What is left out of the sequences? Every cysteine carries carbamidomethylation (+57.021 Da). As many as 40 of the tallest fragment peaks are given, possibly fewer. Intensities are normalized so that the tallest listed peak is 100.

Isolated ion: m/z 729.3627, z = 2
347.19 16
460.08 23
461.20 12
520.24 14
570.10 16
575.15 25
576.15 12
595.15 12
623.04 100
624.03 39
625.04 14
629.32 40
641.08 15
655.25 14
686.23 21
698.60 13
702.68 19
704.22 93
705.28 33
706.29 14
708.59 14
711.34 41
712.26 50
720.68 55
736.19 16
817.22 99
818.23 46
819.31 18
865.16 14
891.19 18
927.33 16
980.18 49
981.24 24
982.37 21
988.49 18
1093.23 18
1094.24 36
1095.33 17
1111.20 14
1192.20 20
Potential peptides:
#1 EAYNYIEDIVTK, 99%
PTMs: none
Chemical formula: C66H100N14O23
Monoisotopic mass: 1456.7086 Da
Mass error: +1.6 ppm
Explained intensity: 62%
Bond coverage: 7 of 11
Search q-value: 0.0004
Species: Ceratopteris richardii
Assigned peaks: b5-H2O (623.04), y7 (817.22), y6 (704.22), y8 or b8-H2O (980.18), y7 M+1 (818.23), y10++ (629.32), b5-H2O M+1 (624.03), y9 (1094.24), y6 M+1 (705.28), y5 (575.15), y4 (460.08), y6-H2O (686.23), b9-H2O (1093.23), y9 M+1 (1095.33), b6-H2O (736.19), b5 (641.08), b7-H2O (865.16), b9 (1111.20), y5 M+1 (576.15)

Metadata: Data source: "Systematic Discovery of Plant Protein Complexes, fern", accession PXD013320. Sampled organism(s): Ceratopteris richardii. Experimental condition: run type: fraction series; material: frond extract; extract: native extract, size exclusion chromatography. The proteins underwent trypsin digestion. Measured on Orbitrap Fusion. Fragment masses are of low resolution, good to about 0.5 m/z.